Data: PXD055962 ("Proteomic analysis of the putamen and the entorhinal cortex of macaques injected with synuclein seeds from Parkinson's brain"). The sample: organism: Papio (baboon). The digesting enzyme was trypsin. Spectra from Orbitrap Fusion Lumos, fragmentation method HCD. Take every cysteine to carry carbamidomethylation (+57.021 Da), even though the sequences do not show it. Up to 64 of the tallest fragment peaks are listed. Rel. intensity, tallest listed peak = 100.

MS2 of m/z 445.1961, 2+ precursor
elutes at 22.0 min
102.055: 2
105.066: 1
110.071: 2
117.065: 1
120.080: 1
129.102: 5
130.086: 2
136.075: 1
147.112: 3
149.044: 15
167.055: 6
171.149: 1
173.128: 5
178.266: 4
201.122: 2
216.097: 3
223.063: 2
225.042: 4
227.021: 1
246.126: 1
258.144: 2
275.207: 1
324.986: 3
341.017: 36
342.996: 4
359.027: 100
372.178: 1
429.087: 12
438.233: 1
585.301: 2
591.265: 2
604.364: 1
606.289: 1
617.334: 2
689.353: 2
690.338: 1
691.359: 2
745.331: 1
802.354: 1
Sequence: SGCFYQK 90%
Calculated monoisotopic mass: 888.3800 Da
Intensity explained: 8%
Backbone bonds with an ion: 5 of 6
Observed mass: 888.378 Da
Residues whose order the peaks leave open: Y5-Q6
Identified fragments: y1-H2O 129.102 | y1 147.112 | y4 585.301 | y1-NH3 130.086 | y2-NH3 258.144 | y3 438.233 | a2 117.065 | imm F 120.080 | y6 802.354 | y5 745.331 | imm Y 136.075